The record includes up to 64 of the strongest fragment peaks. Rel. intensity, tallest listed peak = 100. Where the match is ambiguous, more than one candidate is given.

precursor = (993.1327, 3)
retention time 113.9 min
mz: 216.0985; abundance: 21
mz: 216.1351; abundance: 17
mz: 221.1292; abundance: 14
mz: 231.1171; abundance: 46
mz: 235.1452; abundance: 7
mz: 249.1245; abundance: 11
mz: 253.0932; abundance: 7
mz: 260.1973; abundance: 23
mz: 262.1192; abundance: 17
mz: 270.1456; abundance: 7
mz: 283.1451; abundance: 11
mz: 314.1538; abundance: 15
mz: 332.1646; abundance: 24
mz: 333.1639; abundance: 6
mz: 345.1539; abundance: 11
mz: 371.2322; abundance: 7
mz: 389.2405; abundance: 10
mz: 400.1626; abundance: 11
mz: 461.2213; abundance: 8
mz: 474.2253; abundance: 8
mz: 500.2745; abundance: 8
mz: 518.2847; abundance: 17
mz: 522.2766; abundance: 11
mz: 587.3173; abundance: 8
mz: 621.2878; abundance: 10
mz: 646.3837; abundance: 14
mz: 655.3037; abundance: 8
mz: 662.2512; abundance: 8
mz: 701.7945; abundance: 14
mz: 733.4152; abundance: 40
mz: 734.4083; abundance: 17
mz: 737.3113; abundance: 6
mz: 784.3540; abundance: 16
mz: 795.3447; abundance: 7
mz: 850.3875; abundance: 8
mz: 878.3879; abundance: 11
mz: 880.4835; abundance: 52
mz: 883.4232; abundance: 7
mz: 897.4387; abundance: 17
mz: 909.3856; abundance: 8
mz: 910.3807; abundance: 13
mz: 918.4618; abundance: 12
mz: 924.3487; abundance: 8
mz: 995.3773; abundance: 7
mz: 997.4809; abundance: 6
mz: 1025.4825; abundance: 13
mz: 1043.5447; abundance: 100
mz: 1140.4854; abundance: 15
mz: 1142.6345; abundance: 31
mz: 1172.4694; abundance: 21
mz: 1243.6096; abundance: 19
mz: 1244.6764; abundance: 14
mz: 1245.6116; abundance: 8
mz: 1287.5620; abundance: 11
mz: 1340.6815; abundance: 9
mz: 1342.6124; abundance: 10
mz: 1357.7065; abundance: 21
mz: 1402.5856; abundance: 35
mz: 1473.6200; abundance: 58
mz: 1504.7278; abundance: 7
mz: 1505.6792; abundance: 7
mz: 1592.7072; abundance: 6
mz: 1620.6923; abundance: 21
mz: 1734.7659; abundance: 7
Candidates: {"MVTFFDHFDFDAFNTVYFSKEELK": "99%"}
Chemical formula: C142H193N29O40S
Monoisotopic mass: 2976.3680 Da
Precursor mass error: +2.8 ppm
Matched intensity: 67%
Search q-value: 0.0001
Residues whose order the peaks leave open: M1-V2, F4-H7, F8-D9, N14-V16, L23-K24
Fragment assignments:
1043.5447 → y8
1473.6200 → b12
880.4835 → y7
231.1171 → b2
733.4152 → y6
1402.5856 → b11
332.1646 → b3
260.1973 → y2
1620.6923 → b13
216.0985 → int(NT)
1357.7065 → y11
518.2847 → y4
262.1192 → int(FN)
216.1351 → int(SK)
314.1538 → b3-H2O
1140.4854 → b9
701.7945 → b11²⁺
221.1292 → int(TF-CO)
646.3837 → y5
522.2766 → y8²⁺
400.1626 → int(FDH)
249.1245 → int(TF)
1287.5620 → b10
878.3879 → b7
389.2405 → y3
1340.6815 → y11-NH3
461.2213 → b4-H2O
500.2745 → y4-H2O
909.3856 → b15-H2O²⁺
371.2322 → y3-H2O
253.0932 → int(DH)
737.3113 → b12²⁺

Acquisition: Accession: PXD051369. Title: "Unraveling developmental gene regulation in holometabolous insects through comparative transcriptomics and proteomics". Derived from Bombyx mori. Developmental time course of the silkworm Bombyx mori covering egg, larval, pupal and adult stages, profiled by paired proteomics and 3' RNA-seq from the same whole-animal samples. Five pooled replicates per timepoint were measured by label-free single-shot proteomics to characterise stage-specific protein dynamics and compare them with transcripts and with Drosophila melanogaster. Recorded for this sample: material: whole animal; time: pupa, day 3 post-pupation; stage: pupa. Protein cleavage by trypsin. Measured on Orbitrap Exploris 480 (HCD).